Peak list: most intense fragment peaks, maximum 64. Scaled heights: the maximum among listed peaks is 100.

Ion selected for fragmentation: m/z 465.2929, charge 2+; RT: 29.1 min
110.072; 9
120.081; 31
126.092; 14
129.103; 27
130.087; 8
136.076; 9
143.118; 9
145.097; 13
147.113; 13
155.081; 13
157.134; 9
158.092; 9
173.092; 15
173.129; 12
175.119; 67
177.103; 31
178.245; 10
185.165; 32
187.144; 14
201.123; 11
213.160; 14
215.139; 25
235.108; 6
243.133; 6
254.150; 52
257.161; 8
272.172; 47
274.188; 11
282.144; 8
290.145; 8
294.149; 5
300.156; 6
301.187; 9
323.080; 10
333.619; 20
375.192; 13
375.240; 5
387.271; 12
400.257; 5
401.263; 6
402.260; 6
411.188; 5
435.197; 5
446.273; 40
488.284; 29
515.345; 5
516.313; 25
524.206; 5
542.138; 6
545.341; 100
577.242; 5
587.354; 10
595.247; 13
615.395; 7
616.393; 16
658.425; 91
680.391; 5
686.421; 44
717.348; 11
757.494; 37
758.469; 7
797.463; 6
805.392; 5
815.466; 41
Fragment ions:
175.119,y(1)
274.188,y(2)
446.273,y(4)
545.341,y(5)
658.425,y(6)
757.494,y(7)
173.092,b(2)
158.092,y(1)-NH3
257.161,y(2)-NH3
155.081,b(2)-H2O
254.150,b(3)-H2O
145.097,a(2)
Ranking:
* ATVIVATVR: 99%
Modified residues: none
Bonds covered: 6 of 8
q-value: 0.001
Observed mass: 928.571 Da
Stretches of unproven order: A1-T2, A6-T7

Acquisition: The specimen is from Moorella thermoacetica ATCC 39073. Conditions of this sample: strain: ATCC 39073. The proteins were cleaved with trypsin. Instrument = Orbitrap Fusion Lumos; fragmentation = HCD.